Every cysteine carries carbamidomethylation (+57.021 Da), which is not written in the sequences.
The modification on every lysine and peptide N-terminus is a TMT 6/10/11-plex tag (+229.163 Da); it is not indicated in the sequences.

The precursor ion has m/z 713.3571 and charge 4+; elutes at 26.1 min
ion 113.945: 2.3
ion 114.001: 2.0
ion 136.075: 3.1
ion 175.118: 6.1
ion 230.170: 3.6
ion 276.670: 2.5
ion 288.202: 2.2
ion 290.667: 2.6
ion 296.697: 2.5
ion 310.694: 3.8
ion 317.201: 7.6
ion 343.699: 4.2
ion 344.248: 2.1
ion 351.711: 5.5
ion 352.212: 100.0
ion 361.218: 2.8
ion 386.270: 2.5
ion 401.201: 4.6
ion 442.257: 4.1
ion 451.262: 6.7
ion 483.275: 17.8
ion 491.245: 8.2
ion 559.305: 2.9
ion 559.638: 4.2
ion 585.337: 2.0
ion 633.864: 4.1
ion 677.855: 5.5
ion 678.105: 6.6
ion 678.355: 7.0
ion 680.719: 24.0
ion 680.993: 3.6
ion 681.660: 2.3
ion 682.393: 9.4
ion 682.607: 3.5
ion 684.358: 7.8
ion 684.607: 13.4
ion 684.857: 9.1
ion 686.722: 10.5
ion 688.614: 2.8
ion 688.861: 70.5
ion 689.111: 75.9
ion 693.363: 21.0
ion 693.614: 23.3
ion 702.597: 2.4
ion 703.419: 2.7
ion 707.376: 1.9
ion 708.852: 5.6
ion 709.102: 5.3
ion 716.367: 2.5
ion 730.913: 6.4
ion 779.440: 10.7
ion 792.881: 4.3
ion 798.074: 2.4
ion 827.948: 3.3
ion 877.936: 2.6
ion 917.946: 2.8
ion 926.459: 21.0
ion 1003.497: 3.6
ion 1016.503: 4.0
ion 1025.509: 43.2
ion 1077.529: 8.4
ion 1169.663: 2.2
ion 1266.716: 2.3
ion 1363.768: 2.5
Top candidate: RPHT[+79.9663]PTPGIYMGRPTYGGGPSVSR (0.90)
Elemental formula: C119[13C]4H194N36[15N]O37PS; Share of listed intensity explained: 60%; Source protein: Transformer-2 protein homolog alpha (tra2b, A0A8M2BEY8); Protein positions: 98-121; Organism: Danio rerio; Stretches of unproven order: P2-H3, P5-T6, G8-I9, Y10-R13, P14-Y16, G17-S21, V22-S23
Assignments:
b4-H3PO4(2+): 352.212
prec-H3PO4(4+) isotope: 689.111
prec-H3PO4(4+): 688.861
y20(2+): 1025.509
y18(2+): 926.459
y11: 1077.529
b6-H2O(2+): 491.245
b6-H3PO4(2+): 451.262
y1: 175.118
prec-H2O(4+): 708.852
prec-NH3(4+): 709.102
b4(2+): 401.201
y15(2+): 792.881
y20-H2O(2+): 1016.503
b3(2+): 310.694
whole tag: 230.170
imm(Y): 136.075
y18-NH3(2+): 917.946
y3: 361.218
b4-H3PO4: 703.419
y17(2+): 877.936
b1: 386.270
y8: 716.367

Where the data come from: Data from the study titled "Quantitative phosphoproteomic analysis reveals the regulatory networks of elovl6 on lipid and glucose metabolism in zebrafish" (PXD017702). This sample is of Danio rerio origin. Liver lysis in 8 M urea, trypsin digestion, TMT labelling and pooling, high-pH reverse-phase fractionation into 6 fractions, IMAC phosphopeptide enrichment; nanoLC (EASY-nLC 1000) Q Exactive Plus DDA, HCD. Sample conditions: material: liver; extract: IMAC phosphopeptide enrichment; tmt mix: wild type and elovl6 knockout livers. Cleavage enzyme: trypsin. How were the spectra acquired? On Q Exactive Plus, using HCD.